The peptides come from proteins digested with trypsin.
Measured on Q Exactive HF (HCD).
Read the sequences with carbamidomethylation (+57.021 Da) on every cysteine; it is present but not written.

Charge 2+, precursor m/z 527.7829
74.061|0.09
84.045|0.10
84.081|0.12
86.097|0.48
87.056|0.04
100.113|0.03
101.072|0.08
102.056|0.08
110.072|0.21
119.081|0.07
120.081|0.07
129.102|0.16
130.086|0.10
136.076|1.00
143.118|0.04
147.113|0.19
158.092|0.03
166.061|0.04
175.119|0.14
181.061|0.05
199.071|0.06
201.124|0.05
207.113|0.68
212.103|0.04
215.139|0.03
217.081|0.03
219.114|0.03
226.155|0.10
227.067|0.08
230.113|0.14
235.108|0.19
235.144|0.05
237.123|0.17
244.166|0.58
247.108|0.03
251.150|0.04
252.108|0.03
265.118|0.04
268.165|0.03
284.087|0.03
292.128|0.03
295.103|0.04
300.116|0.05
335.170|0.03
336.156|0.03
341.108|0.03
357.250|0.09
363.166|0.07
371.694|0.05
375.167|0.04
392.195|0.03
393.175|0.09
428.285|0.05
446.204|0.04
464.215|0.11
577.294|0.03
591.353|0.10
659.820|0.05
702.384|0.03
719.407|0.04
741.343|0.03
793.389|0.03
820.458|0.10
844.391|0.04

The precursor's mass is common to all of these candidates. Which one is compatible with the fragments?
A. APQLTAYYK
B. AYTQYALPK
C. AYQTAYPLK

Pick B, AYTQYALPK. b and y ion matches: 1 for A, 10 for B and 7 for C.

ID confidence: 99%
Annotated peaks: 74.061 -> imm. T, 84.045 -> imm. Q-NH3, 84.081 -> imm. K-NH3, 86.097 -> imm. L/I, 101.072 -> imm. Q, 129.102 -> y1-H2O, 130.086 -> y1-NH3, 136.076 -> imm. Y, 147.113 -> y1, 207.113 -> a2, 212.103 -> internal-TQ-H2O, 226.155 -> y2-H2O, 230.113 -> internal-TQ, 235.108 -> b2, 237.123 -> internal-YT-CO, 244.166 -> y2, 247.108 -> internal-YT-H2O, 265.118 -> internal-YT, 292.128 -> internal-QY, 336.156 -> b3, 357.250 -> y3, 363.166 -> internal-QYA, 375.167 -> internal-YTQ-H2O, 393.175 -> internal-YTQ, 428.285 -> y4, 446.204 -> b4-H2O, 464.215 -> b4, 591.353 -> y5, 702.384 -> y6-NH3, 719.407 -> y6, 793.389 -> b7-H2O, 820.458 -> y7